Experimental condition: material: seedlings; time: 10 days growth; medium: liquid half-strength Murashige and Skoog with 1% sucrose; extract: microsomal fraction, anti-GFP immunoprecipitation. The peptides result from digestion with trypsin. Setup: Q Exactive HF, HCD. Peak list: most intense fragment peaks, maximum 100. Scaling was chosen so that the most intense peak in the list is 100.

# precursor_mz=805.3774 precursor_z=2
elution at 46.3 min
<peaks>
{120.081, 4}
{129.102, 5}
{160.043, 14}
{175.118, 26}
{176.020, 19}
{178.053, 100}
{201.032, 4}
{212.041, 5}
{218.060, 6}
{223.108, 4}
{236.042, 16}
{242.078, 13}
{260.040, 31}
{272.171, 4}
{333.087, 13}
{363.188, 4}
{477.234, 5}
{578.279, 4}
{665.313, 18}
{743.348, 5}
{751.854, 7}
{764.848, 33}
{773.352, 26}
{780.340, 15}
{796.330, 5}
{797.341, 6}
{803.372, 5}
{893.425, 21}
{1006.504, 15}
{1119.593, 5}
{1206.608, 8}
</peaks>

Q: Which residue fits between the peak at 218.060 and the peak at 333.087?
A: Gap 115.027: aspartate (D), residue mass 115.027.

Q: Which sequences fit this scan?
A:
1. GC(cam)DASLLIDSTNSEK - 0.90

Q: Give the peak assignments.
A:
* 363.188 = y3
* 477.234 = y4
* 578.279 = y5
* 665.313 = y6
* 780.340 = y7
* 893.425 = y8
* 1006.504 = y9
* 1119.593 = y10
* 218.060 = b2
* 333.087 = b3
* 129.102 = y1-H2O

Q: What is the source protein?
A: Peroxidase 57 (PER57, Q43729), residues 70 to 84.